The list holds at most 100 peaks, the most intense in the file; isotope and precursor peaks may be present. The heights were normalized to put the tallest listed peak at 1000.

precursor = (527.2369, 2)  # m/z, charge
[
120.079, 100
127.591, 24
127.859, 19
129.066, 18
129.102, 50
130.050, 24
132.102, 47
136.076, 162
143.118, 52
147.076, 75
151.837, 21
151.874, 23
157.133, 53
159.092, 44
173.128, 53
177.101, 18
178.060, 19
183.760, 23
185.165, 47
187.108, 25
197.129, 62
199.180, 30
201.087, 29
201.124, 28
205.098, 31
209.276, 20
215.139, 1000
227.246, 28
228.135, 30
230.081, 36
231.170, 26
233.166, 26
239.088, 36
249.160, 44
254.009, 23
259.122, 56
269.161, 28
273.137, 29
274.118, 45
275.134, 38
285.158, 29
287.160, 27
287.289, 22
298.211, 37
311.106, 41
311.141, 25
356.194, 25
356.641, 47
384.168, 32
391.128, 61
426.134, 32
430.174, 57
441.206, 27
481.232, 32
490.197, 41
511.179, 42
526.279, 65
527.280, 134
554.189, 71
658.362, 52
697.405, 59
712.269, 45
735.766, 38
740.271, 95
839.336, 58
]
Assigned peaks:
y2 +PV 215.139
b2 +YM(+15.99) 311.106
b3 +D 426.134
b4 +Q 554.189
b5 +W 740.271
b6 +V 839.336
y2-H2O 197.129
b4-CH4SO 490.197
internal M(+15.99)DQ 391.128
internal DQW 430.174
Imm-Y 136.076
Imm-W 159.092
Possible sequences:
- YM(+15.99)DQWVPV (prob. 0.99)
Mods: oxidation on M2
Chemical formula: C49H68N10O14S
Intensity explained: 46%
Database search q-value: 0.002
From protein: Growth arrest and DNA damage-inducible protein GADD45 alpha (GADD45A, P24522)
Position in protein: 152-159
Taxon: Homo sapiens

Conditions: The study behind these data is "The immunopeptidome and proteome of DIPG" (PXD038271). The biological source of the sample is Homo sapiens. Recorded for this sample: strain: SU-DIPG35; material: cultured cells; health: diffuse intrinsic pontine glioma; medium: tumor stem medium; extract: HLA-A2 peptide pull-down (BB7.2); method: Q Exactive Plus, nanoLC-MS/MS DDA. Enzyme field: none; sample not digested.